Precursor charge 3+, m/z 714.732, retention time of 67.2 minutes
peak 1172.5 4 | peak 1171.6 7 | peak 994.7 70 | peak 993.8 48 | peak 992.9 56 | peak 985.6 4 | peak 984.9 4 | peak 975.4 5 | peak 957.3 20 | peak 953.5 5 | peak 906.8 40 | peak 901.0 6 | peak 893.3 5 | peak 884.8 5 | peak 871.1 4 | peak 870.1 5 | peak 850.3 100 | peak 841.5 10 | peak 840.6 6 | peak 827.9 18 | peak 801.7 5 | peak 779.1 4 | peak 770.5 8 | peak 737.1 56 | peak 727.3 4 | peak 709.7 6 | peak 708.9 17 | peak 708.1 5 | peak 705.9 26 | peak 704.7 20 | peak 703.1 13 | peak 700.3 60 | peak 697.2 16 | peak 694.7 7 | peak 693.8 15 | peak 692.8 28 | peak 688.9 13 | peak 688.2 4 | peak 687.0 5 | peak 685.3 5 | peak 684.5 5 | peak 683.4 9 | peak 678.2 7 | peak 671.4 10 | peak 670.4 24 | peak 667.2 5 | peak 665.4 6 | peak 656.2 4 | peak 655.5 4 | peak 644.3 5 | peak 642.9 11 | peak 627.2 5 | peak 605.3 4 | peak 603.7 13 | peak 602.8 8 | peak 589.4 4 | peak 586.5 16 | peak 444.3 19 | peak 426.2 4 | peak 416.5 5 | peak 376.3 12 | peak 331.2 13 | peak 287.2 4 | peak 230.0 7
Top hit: unidentified

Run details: Species in the dataset: Homo sapiens and Mus musculus. Peptides were produced with trypsin as the protease. The fragmentation method was CID. Fragment tolerance: 0.5 m/z.